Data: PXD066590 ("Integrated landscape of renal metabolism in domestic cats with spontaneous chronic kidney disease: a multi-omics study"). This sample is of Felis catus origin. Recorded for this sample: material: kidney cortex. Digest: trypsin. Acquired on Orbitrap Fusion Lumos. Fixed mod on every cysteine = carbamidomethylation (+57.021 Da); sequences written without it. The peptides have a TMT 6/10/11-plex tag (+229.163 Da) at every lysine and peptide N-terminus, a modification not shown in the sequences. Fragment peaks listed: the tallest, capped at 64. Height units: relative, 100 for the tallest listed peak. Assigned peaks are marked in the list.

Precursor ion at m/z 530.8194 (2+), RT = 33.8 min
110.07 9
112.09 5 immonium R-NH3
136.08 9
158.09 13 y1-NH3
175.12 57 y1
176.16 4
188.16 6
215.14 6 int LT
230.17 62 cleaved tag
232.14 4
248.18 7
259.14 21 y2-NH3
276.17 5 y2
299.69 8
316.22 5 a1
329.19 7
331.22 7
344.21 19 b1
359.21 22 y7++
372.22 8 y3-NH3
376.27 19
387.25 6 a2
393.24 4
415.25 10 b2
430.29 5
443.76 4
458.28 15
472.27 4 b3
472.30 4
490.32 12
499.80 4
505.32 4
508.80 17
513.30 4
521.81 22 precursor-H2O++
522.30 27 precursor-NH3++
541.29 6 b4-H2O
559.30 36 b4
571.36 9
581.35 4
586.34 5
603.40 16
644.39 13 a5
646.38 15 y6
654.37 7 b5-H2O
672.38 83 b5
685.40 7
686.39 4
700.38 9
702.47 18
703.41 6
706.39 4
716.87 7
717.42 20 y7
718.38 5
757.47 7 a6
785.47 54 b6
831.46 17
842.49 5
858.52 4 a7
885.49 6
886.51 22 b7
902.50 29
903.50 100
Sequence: NAGSLLTR
How sure: very strong
Modified residues: only the fixed ones | Formula: C42[13C]4H82N13[15N]O14 | Mass error: +0.3 ppm | Intensity explained: 58% | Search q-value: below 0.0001 | Protein match: V-type proton ATPase subunit C (ATP6V1C1, A0ABI7Y5Y2) | Taxon: Felis catus | Observed mass: 1059.624 Da